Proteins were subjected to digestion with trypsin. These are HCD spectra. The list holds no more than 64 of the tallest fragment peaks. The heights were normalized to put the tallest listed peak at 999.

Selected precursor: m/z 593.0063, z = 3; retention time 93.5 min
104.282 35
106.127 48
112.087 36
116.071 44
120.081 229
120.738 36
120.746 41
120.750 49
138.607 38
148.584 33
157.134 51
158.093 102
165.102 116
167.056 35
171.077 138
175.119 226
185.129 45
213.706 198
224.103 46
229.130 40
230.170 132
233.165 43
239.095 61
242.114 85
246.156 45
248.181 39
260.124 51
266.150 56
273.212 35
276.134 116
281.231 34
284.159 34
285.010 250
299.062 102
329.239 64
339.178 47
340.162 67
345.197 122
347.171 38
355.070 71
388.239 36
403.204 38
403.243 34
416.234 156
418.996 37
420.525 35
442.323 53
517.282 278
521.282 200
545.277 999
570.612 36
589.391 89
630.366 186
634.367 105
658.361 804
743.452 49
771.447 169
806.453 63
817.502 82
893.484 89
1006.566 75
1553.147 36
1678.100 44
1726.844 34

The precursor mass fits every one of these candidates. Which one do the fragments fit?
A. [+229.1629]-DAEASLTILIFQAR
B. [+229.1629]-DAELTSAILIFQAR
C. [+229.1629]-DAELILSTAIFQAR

[+229.1629]-DAELILSTAIFQAR, candidate C.

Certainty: 99%
Labelled peaks:
mz,ion
545.277,b3
658.361,b4
517.282,a3
120.081,Imm-F
175.119,y1
521.282,y4
630.366,a4
771.447,b5
416.234,b2
230.170,whole tag
345.197,b1
276.134,internal FQ
634.367,y5
158.093,y1-NH3
893.484,y8
242.114,internal STA-H2O
1006.566,y9
806.453,y7
260.124,internal STA
157.134,internal AI-CO
743.452,a5
185.129,internal AI
246.156,y2
229.130,y2-NH3
347.171,internal FQA
112.087,Imm-R-NH3
388.239,a2